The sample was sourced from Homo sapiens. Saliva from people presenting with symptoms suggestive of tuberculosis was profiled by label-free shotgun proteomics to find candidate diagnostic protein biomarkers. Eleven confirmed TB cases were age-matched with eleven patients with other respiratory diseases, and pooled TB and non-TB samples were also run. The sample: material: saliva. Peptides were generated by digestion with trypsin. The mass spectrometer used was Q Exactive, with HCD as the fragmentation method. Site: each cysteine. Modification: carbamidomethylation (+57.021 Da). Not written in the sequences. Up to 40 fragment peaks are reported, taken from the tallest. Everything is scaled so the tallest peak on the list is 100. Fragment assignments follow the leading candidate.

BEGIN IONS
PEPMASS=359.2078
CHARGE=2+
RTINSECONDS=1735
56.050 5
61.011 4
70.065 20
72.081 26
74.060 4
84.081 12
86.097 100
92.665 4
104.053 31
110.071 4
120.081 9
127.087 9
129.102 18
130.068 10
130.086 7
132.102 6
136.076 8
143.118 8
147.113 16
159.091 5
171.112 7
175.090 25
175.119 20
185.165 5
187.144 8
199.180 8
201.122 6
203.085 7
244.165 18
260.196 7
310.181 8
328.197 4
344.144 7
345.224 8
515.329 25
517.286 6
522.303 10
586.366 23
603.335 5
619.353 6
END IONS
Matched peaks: 72.081 V immonium | 86.097 L/I immonium | 104.053 M immonium | 175.090 a2 | 175.119 y1 | 203.085 b2 | 515.329 y5 | 586.366 y6
Sequence: MAGALVR (confidence 0.45) or MAAGVIR (confidence 0.40)
Neutral mass: 716.401 Da